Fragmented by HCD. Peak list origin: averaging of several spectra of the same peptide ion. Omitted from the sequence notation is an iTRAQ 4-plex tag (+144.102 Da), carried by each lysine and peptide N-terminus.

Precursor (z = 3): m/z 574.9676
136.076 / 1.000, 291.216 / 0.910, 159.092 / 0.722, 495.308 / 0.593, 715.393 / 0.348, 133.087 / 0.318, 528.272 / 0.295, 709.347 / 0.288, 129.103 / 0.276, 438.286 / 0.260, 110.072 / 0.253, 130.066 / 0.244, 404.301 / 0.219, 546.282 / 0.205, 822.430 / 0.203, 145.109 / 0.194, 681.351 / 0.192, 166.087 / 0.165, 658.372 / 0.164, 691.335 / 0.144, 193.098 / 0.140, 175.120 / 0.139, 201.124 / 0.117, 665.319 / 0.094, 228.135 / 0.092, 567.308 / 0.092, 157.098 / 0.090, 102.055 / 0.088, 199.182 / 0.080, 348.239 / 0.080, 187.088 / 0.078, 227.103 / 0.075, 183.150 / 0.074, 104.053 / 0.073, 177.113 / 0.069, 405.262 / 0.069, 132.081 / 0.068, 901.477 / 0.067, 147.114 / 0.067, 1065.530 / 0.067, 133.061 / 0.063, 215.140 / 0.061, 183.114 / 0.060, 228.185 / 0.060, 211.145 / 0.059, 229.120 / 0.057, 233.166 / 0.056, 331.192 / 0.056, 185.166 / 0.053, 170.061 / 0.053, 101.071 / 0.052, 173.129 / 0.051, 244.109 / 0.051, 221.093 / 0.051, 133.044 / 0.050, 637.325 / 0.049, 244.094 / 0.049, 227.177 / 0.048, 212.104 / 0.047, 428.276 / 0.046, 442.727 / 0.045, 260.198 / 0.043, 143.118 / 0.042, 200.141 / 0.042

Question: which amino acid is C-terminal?
Lysine (K)

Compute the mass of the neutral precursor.
The value is 1721.881 Da, the product of (m/z − 1.00728) and 3.

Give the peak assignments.
y1 +K 291.216
y2 +F 438.286
y3 +G 495.308
y4 +Y 658.372
y5 +G 715.393
y6 +W 901.477
b1 +W 331.192
b3 +NT 546.282
b4 +Y 709.347
b5 +L 822.430
b7 +WG 1065.530
y6-NH3^2 442.727
b3-H2O 528.272
b4-H2O 691.335
a4 681.351
GY-CO internal 193.098
GY internal 221.093
WG internal 244.109
imm. Y 136.076
imm. W 159.092
tag ion 145.109

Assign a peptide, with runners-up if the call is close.
WNTYLWGYGFK [0.99]

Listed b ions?
b1, b3, b4, b5 and b7.

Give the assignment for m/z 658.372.
The ion observed at m/z 658.372 is y4. It represents the last 4 residues (YGFK), charge 1+.

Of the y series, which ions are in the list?
y1, y2, y3, y4, y5 and y6.